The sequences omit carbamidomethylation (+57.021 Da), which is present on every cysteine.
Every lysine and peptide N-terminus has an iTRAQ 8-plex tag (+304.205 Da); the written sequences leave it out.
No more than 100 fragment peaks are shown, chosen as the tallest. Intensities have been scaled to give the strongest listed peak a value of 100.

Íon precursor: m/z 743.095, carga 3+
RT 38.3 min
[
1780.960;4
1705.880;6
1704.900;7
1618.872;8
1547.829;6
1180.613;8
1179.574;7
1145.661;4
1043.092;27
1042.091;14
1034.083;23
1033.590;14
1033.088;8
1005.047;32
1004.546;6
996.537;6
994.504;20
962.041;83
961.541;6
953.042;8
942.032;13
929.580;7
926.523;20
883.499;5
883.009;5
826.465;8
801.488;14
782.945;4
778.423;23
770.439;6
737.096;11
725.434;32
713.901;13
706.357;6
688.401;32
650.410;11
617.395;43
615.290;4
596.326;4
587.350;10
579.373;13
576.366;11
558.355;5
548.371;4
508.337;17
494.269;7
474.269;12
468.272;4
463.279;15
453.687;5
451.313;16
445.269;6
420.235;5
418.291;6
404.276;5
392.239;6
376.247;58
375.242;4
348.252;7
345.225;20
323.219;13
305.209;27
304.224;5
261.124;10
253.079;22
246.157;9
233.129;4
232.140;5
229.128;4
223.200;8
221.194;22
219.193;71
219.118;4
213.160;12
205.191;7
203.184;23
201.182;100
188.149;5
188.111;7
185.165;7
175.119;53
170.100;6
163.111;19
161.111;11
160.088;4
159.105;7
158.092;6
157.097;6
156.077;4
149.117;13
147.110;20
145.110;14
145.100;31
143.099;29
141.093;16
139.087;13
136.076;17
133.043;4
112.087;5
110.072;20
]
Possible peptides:
1) ASLSDTDKITLEVAR (0.99)
Modified residues: only the fixed ones; Explained intensity: 32%; Backbone bonds with an ion: 13 of 14; Protein: H(+)-transporting two-sector ATPase (C7M84_024581, A0A3R7MHZ7); Neutral mass: 2226.263 Da; Order not fixed by the main ion series: T6-D7
Explained peaks: 175.119 = y1, 246.157 = y2, 345.225 = y3, 474.269 = y4, 587.350 = y5, 688.401 = y6, 801.488 = y7, 617.395 = y8^2+, 725.434 = y10^2+, 782.945 = y11^2+, 826.465 = y12^2+, 883.009 = y13^2+, 926.523 = y14^2+, 376.247 = b1, 463.279 = b2, 576.366 = b3, 778.423 = b5, 994.504 = b7, 713.901 = b8^2+, 770.439 = b9^2+, 942.032 = b12^2+, 158.092 = y1-NH3, 229.128 = y2-NH3, 392.239 = y7-H2O^2+, 445.269 = b2-H2O, 558.355 = b3-H2O, 348.252 = a1, 548.371 = a3, 737.096 = p-H2O^3+, 112.087 = imm R-NH3

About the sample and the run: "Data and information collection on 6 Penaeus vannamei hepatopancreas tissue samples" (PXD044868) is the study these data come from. The sample derives from Penaeus vannamei. Sample conditions: material: hepatopancreas; treatment: white spot syndrome virus infection; time: 12 h post infection. Digestion enzyme: trypsin. The mass spectrometer used for acquisition was Q Exactive HF.